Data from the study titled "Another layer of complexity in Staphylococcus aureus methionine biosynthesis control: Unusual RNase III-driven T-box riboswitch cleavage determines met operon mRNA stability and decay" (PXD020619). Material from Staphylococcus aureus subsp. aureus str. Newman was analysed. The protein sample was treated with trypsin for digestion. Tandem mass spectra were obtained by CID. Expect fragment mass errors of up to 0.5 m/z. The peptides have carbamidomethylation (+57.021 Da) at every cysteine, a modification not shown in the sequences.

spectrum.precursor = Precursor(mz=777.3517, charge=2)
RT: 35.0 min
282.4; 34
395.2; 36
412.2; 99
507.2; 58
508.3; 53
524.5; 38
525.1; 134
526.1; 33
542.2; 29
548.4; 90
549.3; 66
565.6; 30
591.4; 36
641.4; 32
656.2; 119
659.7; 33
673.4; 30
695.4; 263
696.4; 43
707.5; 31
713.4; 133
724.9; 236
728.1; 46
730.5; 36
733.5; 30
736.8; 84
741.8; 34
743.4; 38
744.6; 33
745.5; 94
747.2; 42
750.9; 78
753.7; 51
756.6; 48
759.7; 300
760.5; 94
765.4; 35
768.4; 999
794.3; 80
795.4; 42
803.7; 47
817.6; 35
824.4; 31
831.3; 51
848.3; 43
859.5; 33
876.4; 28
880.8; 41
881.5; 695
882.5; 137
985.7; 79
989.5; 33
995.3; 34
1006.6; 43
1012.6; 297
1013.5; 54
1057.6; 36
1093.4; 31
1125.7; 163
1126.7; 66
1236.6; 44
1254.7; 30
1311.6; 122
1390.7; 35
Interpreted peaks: 548.4 y(5), 695.4 y(6), 794.3 y(7), 881.5 y(8), 1012.6 y(9), 1125.7 y(10), 1254.7 y(11), 1311.6 y(12), 713.4 y(13)++, 542.2 b(5), 673.4 b(6), 760.5 b(7), 859.5 b(8), 1006.6 b(9), 1236.6 y(11)-H2O, 412.2 b(4)-NH3, 524.5 b(5)-H2O, 743.4 b(7)-NH3, 989.5 b(9)-NH3, 1390.7 b(13)-NH3, 656.2 b(6)-NH3 or y(12)++, 768.4 p-H2O++, 696.4 y(6) iso1, 795.4 y(7) iso1, 882.5 y(8) iso1, 1013.5 y(9) iso1, 1126.7 y(10) iso1
Suggested sequence: QNGELMSVM(ox)SQGEK
Confidence: firm
Runners-up: nothing close
Modifications: oxidation on M9; Calculated monoisotopic mass: 1552.6861 Da; Bond coverage: 9 of 13; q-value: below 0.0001; Source protein: Alkylhydroperoxidase AhpD family protein (NWMN_2371, A0A0H3KIR5); Location: 8-21